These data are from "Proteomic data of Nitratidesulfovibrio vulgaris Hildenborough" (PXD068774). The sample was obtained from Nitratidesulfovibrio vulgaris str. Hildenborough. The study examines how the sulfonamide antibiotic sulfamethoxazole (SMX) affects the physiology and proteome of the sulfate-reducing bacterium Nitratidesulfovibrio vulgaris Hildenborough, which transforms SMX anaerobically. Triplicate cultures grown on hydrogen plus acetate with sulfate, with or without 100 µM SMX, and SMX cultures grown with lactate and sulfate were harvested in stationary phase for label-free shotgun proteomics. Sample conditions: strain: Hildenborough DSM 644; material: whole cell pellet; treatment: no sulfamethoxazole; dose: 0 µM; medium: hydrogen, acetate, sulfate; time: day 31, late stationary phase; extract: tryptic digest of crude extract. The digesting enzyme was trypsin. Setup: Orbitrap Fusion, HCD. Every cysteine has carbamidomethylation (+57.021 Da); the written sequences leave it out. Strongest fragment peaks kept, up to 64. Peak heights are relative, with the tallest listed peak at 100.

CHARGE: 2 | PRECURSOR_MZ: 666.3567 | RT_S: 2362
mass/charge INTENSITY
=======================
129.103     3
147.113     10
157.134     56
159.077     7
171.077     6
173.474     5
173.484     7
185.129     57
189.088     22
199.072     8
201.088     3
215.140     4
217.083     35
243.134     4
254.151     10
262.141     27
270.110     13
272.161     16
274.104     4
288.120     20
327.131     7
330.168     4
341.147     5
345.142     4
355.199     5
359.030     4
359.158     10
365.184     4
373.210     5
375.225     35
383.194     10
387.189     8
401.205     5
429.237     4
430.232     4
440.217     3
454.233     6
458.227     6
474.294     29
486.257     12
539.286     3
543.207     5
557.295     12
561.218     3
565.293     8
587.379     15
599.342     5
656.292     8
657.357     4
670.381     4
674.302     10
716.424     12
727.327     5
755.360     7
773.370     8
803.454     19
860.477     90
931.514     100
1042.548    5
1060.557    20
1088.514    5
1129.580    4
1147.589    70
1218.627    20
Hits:
1. LASEAGSEIVIDK, probability 99%
Modified residues: none
Precursor mass error: +0.6 ppm
Matched intensity: 85%
Cleavages seen: 12 of 12
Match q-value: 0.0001
Protein: Large ribosomal subunit protein bL21 (rplU, Q72DK2)
Protein positions: 25-37
Residues whose order the peaks leave open: none
Matched peaks:
129.103	y1-H2O
147.113	y1
157.134	a2
159.077	AS internal
185.129	b2
189.088	SE-CO internal
199.072	SE-H2O internal
201.088	EA internal
215.140	EI-CO internal
217.083	SE internal
243.134	EI internal
254.151	b3-H2O
262.141	y2
270.110	ASE-H2O internal
272.161	b3
274.104	GSE internal
288.120	ASE internal
330.168	SEI internal
345.142	SEAG internal
359.158	ASEA internal
373.210	a4
375.225	y3
383.194	b4-H2O
387.189	GSEI internal
401.205	b4
429.237	SEIV internal
454.233	b5-H2O
474.294	y4
565.293	y11-H2O^2+
587.379	y5
657.357	prec-H2O^2+
716.424	y6
727.327	b8-H2O
803.454	y7
860.477	y8
931.514	y9
1042.548	y10-H2O
1060.557	y10
1129.580	y11-H2O
1147.589	y11
1218.627	y12